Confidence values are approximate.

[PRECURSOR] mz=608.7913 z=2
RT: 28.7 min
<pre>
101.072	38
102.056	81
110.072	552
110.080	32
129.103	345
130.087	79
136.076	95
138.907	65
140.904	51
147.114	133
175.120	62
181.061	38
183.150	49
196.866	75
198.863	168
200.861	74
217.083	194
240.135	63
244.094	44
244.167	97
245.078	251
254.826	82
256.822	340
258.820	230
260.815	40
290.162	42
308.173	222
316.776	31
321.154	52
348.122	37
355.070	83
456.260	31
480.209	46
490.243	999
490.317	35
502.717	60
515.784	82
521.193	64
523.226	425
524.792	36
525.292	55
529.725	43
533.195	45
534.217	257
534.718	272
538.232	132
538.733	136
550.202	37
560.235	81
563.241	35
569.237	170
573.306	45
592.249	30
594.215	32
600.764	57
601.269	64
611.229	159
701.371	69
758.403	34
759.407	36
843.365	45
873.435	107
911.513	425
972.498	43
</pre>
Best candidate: DEVDQEEKPK (prob. 0.75)
Measured neutral mass: 1215.568 Da
Ion assignments: 147.114 -> y1, 244.167 -> y2, 758.403 -> y6, 873.435 -> y7, 972.498 -> y8, 245.078 -> b2, 129.103 -> y1-H2O, 130.087 -> y1-NH3, 217.083 -> a2, 101.072 -> imm. Q, 102.056 -> imm. E

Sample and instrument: Source species: Candida albicans. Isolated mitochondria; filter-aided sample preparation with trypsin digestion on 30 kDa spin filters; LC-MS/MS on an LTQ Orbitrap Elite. Digestion enzyme: trypsin. Instrument: LTQ Orbitrap Elite; fragmentation: HCD.